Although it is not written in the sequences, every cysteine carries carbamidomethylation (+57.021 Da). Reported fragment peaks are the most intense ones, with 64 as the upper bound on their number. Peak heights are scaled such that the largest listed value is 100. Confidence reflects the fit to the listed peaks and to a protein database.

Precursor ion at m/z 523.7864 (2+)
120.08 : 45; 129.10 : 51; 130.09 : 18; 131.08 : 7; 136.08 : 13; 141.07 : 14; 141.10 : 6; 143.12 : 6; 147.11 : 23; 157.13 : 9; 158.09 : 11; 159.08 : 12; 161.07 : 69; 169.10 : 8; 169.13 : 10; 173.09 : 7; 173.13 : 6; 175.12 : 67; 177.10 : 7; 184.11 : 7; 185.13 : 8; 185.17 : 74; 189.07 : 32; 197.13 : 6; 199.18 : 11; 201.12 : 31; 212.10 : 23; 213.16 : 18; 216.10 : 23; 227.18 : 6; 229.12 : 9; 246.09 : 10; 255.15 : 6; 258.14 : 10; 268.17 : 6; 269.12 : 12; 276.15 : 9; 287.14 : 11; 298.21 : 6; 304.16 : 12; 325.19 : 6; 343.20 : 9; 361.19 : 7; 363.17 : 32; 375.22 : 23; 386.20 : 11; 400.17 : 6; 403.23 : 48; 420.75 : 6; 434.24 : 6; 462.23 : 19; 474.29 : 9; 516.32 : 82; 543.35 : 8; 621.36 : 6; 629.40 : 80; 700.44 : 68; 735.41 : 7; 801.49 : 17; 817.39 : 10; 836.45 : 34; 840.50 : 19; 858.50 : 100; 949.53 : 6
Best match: GMGTALIVER - almost certain, 99%
PTMs: none
Chemical formula: C44H79N13O14S
Precursor mass error: -0.7 ppm
Backbone bonds with an ion: 8 of 9
Specificity: one end was not made by the enzyme
Stretches of unproven order: G1-M2
What each peak is: 131.08 is int(GT-CO); 141.07 is int(GT-H2O); 157.13 is int(AL-CO); 158.09 is y1-NH3; 159.08 is int(GT); 161.07 is a2; 173.09 is int(TA); 175.12 is y1; 185.13 is int(AL); 185.17 is int(IV-CO); 189.07 is b2; 199.18 is int(LI-CO); 201.12 is int(VE-CO); 213.16 is int(IV); 227.18 is int(LI); 229.12 is int(VE); 246.09 is b3; 287.14 is y2-NH3; 298.21 is int(ALI); 304.16 is y2; 343.20 is int(GTAL); 386.20 is y3-NH3; 400.17 is b5-H2O; 403.23 is y3; 420.75 is y8-H2O^2; 516.32 is y4; 629.40 is y5; 700.44 is y6; 801.49 is y7; 840.50 is y8-H2O; 858.50 is y8

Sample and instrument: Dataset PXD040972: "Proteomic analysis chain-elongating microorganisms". Proteolysis: trypsin. The measurements used Q Exactive as the mass spectrometer and HCD for fragmentation.